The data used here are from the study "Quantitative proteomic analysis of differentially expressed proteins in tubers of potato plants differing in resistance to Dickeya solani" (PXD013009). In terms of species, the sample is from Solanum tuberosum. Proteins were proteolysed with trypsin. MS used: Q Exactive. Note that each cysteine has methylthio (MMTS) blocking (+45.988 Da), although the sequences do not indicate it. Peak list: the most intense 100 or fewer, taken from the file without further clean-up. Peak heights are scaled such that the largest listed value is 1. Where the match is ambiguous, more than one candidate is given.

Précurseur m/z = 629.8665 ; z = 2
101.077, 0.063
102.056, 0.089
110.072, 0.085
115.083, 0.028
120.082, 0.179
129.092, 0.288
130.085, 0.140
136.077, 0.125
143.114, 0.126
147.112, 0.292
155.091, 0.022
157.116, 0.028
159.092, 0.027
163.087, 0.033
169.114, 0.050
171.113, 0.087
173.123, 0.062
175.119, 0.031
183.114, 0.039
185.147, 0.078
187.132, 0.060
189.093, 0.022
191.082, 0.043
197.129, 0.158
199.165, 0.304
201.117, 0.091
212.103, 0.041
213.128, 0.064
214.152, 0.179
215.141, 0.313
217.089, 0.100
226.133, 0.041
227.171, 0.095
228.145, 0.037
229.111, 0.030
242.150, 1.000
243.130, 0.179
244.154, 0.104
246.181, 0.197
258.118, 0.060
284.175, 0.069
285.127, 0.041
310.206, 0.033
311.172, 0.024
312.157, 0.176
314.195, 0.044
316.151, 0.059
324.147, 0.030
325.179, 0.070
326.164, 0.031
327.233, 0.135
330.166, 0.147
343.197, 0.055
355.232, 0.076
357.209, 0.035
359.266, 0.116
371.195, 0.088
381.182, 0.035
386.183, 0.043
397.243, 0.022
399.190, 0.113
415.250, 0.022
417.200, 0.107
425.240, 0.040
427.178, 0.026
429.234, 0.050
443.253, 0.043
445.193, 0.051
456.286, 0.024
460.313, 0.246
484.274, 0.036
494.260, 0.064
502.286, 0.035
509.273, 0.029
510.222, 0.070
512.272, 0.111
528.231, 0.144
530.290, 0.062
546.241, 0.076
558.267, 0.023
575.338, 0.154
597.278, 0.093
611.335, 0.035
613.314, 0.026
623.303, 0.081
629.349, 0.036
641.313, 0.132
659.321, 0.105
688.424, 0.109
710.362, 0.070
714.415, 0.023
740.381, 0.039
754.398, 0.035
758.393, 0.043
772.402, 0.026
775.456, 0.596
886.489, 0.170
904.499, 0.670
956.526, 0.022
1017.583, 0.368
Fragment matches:
147.112	y1
246.181	y2
359.266	y3
460.313	y4
575.338	y5
688.424	y6
775.456	y7
904.499	y8
1017.583	y9
242.150	b3
355.232	b4
484.274	b5
130.085	y1-NH3
886.489	y8-H2O
214.152	a3
171.113	int GI
197.129	int TL-H2O
215.141	int TL
312.157	int IES-H2O
316.151	int SLD
330.166	int IES
417.200	int SLDT
429.234	int DTLV
443.253	int IIES
445.193	int ESLD
102.056	E immonium
Putative peptide: AGIIESLDTLVK - 0.99
Chemical formula: C56H99N13O19
Calculated monoisotopic mass: 1257.7180 Da
Error: +0.3 ppm
Explained intensity: 53%
Cleavages seen: 9 of 11
Precursor neutral mass: 1257.718 Da